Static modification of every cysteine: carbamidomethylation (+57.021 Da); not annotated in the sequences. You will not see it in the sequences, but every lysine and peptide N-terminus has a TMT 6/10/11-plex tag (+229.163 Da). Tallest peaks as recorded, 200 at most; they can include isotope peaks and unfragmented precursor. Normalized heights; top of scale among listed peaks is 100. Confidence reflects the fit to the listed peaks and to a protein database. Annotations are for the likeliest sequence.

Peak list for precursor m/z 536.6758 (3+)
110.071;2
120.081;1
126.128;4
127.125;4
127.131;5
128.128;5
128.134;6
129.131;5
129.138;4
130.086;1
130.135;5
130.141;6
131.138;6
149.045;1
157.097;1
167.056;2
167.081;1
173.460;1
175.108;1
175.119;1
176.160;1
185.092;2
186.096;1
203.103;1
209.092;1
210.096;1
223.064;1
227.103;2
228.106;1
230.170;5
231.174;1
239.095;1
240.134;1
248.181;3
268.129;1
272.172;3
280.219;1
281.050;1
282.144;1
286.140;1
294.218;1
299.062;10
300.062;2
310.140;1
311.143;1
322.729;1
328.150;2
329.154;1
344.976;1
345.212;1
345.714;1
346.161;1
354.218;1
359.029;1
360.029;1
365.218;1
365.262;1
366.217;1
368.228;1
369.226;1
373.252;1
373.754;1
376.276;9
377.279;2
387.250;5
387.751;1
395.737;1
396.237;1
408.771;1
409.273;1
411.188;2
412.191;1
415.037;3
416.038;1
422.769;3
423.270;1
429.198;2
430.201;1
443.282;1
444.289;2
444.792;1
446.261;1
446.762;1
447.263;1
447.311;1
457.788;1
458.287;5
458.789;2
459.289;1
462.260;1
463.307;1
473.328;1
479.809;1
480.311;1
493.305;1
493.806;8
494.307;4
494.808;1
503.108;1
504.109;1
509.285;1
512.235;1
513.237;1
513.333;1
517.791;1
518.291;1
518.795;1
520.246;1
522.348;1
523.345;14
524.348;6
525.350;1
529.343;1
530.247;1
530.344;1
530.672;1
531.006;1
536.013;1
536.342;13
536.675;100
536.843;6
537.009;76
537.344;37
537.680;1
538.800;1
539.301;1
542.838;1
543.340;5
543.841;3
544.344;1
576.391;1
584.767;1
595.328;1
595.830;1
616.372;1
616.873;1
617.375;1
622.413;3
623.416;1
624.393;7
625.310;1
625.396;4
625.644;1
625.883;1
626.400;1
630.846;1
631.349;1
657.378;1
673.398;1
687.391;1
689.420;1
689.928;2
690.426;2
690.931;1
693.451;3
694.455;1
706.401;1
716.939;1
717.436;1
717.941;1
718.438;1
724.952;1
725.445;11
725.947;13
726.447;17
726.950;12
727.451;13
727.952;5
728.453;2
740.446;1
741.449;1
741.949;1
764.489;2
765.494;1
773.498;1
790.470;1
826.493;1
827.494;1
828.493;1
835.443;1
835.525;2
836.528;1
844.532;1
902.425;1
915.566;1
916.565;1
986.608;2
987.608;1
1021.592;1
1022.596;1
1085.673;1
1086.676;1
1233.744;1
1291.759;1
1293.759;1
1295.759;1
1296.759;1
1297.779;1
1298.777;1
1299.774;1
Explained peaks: [(376.28, "y1+"), (523.35, "y2+"), (622.41, "y3+"), (693.45, "y4+"), (764.49, "y5+"), (835.53, "y6+"), (1021.59, "y8+"), (294.22, "b1++"), (322.73, "b2++"), (773.50, "b3+"), (387.25, "b3++"), (844.53, "b4+"), (422.77, "b4++"), (915.57, "b5+"), (458.29, "b5++"), (986.61, "b6+"), (493.81, "b6++"), (1085.67, "b7+"), (543.34, "b7++"), (616.87, "b8++"), (530.67, "precursor-H2O+++"), (536.68, "precursor+++"), (120.08, "F immonium"), (230.17, "tag ion"), (126.13, "reporter"), (127.13, "reporter"), (127.13, "reporter"), (128.13, "reporter"), (128.13, "reporter"), (129.13, "reporter"), (129.14, "reporter"), (130.14, "reporter"), (130.14, "reporter"), (131.14, "reporter"), (231.17, "tag ion iso1"), (377.28, "y1+ iso1"), (387.75, "b3++ iso1"), (423.27, "b4++ iso1"), (458.79, "b5++ iso1"), (459.29, "b5++ iso2"), (494.31, "b6++ iso1"), (494.81, "b6++ iso2"), (524.35, "y2+ iso1"), (525.35, "y2+ iso2"), (531.01, "precursor-H2O+++ iso1"), (537.01, "precursor+++ iso1"), (537.34, "precursor+++ iso2"), (537.68, "precursor+++ iso3"), (543.84, "b7++ iso1"), (544.34, "b7++ iso2"), (617.38, "b8++ iso1"), (623.42, "y3+ iso1"), (694.46, "y4+ iso1"), (765.49, "y5+ iso1"), (836.53, "y6+ iso1"), (916.57, "b5+ iso1"), (987.61, "b6+ iso1"), (1022.60, "y8+ iso1"), (1086.68, "b7+ iso1")]
Proposed peptide: KGEAAAVFK - 99%
Chemical formula: C66[13C]12H129N14[15N]3O18; Theoretical neutral mass: 1607.0015 Da; Share of listed intensity explained: 63%; Cleavages seen: 8 of 8; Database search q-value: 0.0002; Neutral mass: 1607.006 Da; Order not fixed by the main ion series: none

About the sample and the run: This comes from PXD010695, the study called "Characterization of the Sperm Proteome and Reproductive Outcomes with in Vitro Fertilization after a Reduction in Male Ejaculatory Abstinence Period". Organism of origin: Homo sapiens. Proteins were subjected to digestion with trypsin. Recorded with HCD fragmentation (instrument: Orbitrap Fusion).